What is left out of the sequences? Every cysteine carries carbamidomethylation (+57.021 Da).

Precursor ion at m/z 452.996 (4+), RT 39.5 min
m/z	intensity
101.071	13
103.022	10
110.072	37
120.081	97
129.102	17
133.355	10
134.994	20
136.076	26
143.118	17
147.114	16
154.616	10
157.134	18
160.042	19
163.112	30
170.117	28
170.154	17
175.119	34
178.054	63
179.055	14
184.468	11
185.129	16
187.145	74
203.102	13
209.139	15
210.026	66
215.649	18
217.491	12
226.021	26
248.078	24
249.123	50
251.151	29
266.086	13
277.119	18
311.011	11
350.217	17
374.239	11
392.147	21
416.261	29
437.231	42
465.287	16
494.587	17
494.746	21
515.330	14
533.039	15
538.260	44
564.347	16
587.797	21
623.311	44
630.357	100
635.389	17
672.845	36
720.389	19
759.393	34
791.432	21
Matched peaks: 110.072 (immonium H); 175.119 (y1); 187.145 (a2); 215.649 (y3^2); 350.217 (int LHV); 437.231 (y7^2); 465.287 (b4); 494.587 (y13^3); 494.746 (y8^2); 538.260 (y9^2); 564.347 (b5); 587.797 (y10^2); 623.311 (y11^2); 635.389 (b6); 672.845 (y12^2)
Proposed sequence: TLLHVAVSDVNDDVRR
Probability correct: 99%
Mods: none | Intensity explained: 31% | Cleavages seen: 9 of 15 | Order taken from the database: T1-L3, V10-D13, V14-R15

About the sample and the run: Digested with trypsin. Setup: Q Exactive, HCD.